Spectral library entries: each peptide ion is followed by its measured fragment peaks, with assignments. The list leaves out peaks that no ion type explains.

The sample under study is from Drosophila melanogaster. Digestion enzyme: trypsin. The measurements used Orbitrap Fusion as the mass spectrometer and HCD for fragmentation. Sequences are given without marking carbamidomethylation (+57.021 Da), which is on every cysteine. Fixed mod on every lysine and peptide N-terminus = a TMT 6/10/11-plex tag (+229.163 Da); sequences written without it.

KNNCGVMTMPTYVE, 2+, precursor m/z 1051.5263
136.08	11	immonium Y
181.10	21	int. PT-H2O
199.11	11	int. PT
230.17	17	cleaved tag
235.14	16	int. YV-CO
247.13	11	y2
263.14	12	int. YV
344.16	9	int. PTY-H2O
362.17	10	int. PTY
587.43	8	b1
631.84	36	b7++
673.36	50	b8-H2O++
682.36	100	b8++
738.88	13	b9-H2O++
747.88	31	b9++
837.93	7	b11-H2O++
1032.57	9	b5
1103.63	10	a6
1131.63	19	b6
1262.67	10	b7
1335.73	11	a8
1363.72	18	b8
1466.76	9	a9
1494.76	9	b9
How sure: 99%